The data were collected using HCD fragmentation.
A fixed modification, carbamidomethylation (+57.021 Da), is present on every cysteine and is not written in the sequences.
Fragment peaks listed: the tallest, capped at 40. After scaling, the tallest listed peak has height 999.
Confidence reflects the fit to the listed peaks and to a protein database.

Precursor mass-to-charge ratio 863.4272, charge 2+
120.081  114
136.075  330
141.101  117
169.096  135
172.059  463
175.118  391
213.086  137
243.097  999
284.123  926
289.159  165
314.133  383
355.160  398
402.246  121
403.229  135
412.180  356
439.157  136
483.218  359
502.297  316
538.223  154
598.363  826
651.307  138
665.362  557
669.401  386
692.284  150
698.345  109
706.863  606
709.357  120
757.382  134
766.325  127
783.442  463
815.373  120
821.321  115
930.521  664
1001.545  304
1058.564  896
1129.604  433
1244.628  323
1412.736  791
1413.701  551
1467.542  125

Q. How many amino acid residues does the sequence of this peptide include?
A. Peptide length = 17 residues.

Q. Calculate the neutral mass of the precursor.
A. (m/z − 1.00728) × 2 = 1724.840 Da.

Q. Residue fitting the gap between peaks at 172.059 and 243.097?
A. Observed 71.038, residue mass 71.037, matched to alanine (A).

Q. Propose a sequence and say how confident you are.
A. (+42.01)-EAAPADAGAFNAPVINR
Certainty: confident

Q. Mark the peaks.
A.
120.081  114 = imm. F
136.075  330 = none
141.101  117 = internal-AP-CO
169.096  135 = internal-AP
172.059  463 = b(1)
175.118  391 = y(1)
213.086  137 = none
243.097  999 = b(2)
284.123  926 = internal-PAD
289.159  165 = y(2)
314.133  383 = b(3)
355.160  398 = internal-APAD
402.246  121 = y(3)
403.229  135 = none
412.180  356 = internal-PADAG
439.157  136 = none
483.218  359 = internal-PADAGA
502.297  316 = none
538.223  154 = none
598.363  826 = y(5)
651.307  138 = none
665.362  557 = none
669.401  386 = y(6)
692.284  150 = none
698.345  109 = y(14)-NH3++
706.863  606 = y(14)++
709.357  120 = none
757.382  134 = none
766.325  127 = none
783.442  463 = y(7)
815.373  120 = none
821.321  115 = none
930.521  664 = none
1001.545  304 = y(9)
1058.564  896 = y(10)
1129.604  433 = y(11)
1244.628  323 = y(12)
1412.736  791 = none
1413.701  551 = none
1467.542  125 = none

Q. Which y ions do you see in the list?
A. y1, y2, y3, y5, y6, y7, y9, y10, y11, y12 and y14.

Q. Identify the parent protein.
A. cAMP-dependent protein kinase type II-beta regulatory subunit (PRKAR2B, P31323), residues 92 to 108.

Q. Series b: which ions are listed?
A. b1, b2 and b3.